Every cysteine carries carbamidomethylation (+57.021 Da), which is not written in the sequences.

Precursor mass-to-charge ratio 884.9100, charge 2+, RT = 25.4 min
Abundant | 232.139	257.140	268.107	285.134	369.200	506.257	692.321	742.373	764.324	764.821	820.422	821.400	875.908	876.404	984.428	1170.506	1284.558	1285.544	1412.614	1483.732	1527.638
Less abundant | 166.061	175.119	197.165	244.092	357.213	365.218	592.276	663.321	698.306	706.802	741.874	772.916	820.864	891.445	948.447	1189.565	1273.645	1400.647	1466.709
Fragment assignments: 175.119 y1 | 232.139 y2 | 244.092 int(DQ) | 357.213 b3 | 369.200 y3 | 506.257 y4 | 692.321 y6 | 706.802 y11(2+) | 764.324 y12(2+) | 764.821 y12(2+) 13C | 820.864 y13(2+) | 875.908 prec-H2O(2+) | 876.404 prec-NH3(2+) | 948.447 b7 | 984.428 y8 | 1170.506 y9 | 1284.558 y10 | 1412.614 y11 | 1527.638 y12
First choice: KIDQNWYEGEHHGR
Assignment confidence: confident, 99%
Modified residues: none; Cleavages seen: 12 of 13; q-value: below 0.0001; Protein: Sorbin and SH3 domain-containing protein 2 (SORBS2, O94875); Measured neutral mass: 1767.805 Da; Residues whose order the peaks leave open: G9-E10

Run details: Taxonomy: Homo sapiens. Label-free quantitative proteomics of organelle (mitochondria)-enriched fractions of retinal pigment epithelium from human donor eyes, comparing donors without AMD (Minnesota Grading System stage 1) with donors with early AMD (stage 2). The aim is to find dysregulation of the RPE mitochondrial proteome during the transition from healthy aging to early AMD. Recorded for this sample: material: retinal pigment epithelium, organelle-enriched fraction; clinical group: early AMD (Minnesota Grading System stage 2). Enzymatic digestion was performed using trypsin. Data were collected on Orbitrap Fusion Lumos.